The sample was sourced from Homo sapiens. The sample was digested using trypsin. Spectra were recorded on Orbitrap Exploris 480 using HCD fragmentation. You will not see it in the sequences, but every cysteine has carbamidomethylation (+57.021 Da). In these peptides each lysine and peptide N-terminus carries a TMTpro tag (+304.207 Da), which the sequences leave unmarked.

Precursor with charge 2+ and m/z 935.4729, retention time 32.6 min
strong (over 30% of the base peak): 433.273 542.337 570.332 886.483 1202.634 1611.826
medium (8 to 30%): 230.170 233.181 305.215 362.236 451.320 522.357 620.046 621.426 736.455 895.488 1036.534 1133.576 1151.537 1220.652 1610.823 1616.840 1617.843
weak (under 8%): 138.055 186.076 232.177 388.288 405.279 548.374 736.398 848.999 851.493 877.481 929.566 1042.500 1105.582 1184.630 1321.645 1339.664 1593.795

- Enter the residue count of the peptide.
  13 residues in total.

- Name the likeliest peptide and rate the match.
  #1 GAHPS[Phospho]GGADDVAK (prob. 99%)

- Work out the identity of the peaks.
  570.332	b3
886.483	prec-H3PO4++
542.337	a3
1202.634	y10-H3PO4
433.273	b2
451.320	y1
522.357	y2
621.426	y3
1151.537	b10-H3PO4
736.455	y4
305.215	intact tag
362.236	b1
1105.582	y9-H3PO4
405.279	a2
1321.645	b12-H3PO4

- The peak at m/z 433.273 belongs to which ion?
  That's b2 at m/z 433.273, in other words the first 2 residues (GA), charge 1+.

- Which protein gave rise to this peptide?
  Cytoskeleton-associated protein 4 (CKAP4, Q07065), residues 22 to 34.